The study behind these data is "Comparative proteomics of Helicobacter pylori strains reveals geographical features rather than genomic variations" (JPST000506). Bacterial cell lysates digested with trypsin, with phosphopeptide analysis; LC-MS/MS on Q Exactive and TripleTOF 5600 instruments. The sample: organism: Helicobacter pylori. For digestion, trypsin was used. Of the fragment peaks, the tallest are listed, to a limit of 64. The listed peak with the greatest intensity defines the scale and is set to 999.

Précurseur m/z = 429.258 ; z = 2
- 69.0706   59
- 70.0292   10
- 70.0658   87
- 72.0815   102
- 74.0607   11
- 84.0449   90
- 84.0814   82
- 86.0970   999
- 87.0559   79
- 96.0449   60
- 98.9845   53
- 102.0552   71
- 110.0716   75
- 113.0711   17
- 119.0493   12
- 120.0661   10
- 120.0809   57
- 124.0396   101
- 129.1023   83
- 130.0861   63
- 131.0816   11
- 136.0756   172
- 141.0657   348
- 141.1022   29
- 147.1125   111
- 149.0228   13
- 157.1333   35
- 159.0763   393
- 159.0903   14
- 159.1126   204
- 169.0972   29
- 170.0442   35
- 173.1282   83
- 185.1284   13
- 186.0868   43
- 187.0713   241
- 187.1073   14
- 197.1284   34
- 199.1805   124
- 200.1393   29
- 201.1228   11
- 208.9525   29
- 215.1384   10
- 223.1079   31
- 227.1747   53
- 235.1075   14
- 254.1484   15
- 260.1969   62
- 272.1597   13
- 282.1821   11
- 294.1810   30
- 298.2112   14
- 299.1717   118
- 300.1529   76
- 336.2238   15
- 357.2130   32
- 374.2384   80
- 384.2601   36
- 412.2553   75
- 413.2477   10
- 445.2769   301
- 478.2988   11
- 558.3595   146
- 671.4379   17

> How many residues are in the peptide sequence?
A total of 8 residues.

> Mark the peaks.
y1 147.11
y2 260.20
y3 374.24
y4 445.28
y5 558.36
y6 671.44
y6²⁺ 336.22
b2 187.07
b3 300.15
y1-H2O 129.10
y1-NH3 130.09
y3-NH3 357.21
a2 159.08
a3 272.16
internal-LA-CO 157.13
internal-LA 185.13
internal-AN 186.09
internal-IL-CO 199.18
internal-IL 227.17
internal-ILA 298.21
internal-LAN 299.17
internal-ILAN 412.26
imm(E-H2O) 84.04
imm(K-NH3) 84.08
imm(L/I) 86.10
imm(N) 87.06
imm(E) 102.06

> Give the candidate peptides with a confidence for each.
GEILANLK
Conf.: almost certain, 99%

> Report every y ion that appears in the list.
y1, y2, y3, y4, y5 and y6.

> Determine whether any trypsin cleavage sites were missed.
Missed sites: 0.

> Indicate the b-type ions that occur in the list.
b2 and b3.

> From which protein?
Cysteine--tRNA ligase (cysS, P41259, Helicobacter pylori), residues 383 to 390.